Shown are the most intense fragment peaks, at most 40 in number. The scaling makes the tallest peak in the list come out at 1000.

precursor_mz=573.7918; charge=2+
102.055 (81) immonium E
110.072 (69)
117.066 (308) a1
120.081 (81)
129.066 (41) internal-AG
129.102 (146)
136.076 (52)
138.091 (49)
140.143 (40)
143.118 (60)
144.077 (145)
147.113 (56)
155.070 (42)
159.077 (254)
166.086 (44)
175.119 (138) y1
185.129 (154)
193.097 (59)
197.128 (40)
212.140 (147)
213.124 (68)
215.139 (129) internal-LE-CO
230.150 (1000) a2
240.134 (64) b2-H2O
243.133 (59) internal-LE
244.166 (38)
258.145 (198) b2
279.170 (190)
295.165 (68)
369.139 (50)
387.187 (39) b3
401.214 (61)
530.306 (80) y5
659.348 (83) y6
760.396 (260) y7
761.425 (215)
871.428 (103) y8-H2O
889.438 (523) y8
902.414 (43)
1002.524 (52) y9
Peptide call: (+57.02)-SLETENAGLR
Certainty: 75%
Competing matches: other, 25%

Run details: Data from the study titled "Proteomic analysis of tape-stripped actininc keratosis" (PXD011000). The sample analysed here came from Homo sapiens. Sample conditions: material: skin stratum corneum (tape strip); clinical group: actinic keratosis lesion. Proteins were digested with trypsin. MS instrument: Q Exactive | fragmentation: HCD.